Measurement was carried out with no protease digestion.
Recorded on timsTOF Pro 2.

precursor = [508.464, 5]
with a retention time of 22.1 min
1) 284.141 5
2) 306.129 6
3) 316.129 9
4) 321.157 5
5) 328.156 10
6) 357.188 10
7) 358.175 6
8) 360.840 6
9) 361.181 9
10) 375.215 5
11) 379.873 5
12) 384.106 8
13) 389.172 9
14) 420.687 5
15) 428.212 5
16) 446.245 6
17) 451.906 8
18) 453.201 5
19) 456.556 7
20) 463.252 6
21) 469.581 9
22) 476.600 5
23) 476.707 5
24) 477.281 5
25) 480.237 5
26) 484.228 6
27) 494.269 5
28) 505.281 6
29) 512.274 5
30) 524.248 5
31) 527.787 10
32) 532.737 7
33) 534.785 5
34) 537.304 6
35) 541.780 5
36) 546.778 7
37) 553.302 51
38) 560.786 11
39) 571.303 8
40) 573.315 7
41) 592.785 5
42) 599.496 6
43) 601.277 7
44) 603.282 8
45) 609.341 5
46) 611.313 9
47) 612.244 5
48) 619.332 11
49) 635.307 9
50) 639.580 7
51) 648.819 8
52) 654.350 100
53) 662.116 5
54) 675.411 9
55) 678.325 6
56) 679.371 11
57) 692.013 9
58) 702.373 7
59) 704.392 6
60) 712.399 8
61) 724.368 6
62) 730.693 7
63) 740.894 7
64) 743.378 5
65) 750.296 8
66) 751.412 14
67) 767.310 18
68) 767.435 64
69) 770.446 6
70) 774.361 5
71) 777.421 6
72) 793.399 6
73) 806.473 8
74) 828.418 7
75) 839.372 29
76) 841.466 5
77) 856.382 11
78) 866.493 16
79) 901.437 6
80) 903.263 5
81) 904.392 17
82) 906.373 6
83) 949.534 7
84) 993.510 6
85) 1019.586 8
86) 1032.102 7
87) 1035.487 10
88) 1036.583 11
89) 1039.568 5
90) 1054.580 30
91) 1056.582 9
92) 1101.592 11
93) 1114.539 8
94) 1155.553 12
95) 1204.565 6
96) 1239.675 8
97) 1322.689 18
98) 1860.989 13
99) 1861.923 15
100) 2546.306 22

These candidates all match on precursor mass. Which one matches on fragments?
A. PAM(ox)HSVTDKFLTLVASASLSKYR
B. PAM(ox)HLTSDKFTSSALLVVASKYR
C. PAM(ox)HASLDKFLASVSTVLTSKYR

The answer is C. Ion types: b and y; matched: 4 for A, 4 for B and 15 for C.

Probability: 99%
Ions assigned: 306.13 [b(6) 2+] | 316.13 [b(3)] | 321.16 [y(2)-NH3] | 375.22 [y(6)-H2O 2+] | 453.20 [b(4)] | 480.24 [int(TSKY)] | 484.23 [b(9) 2+] | 524.25 [b(5)] | 527.79 [y(9) 2+] | 553.30 [y(4)] | 654.35 [y(5)] | 704.39 [y(13)-NH3 2+] | 724.37 [b(7)] | 767.44 [y(6)] | 777.42 [b(15)-H2O 2+] | 828.42 [b(16)-NH3 2+] | 839.37 [b(8)] | 841.47 [y(15)-H2O 2+] | 866.49 [y(7)] | 949.53 [y(8)-H2O] | 993.51 [b(19) 2+] | 1036.58 [y(9)-H2O] | 1054.58 [y(9)] | 1114.54 [b(10)]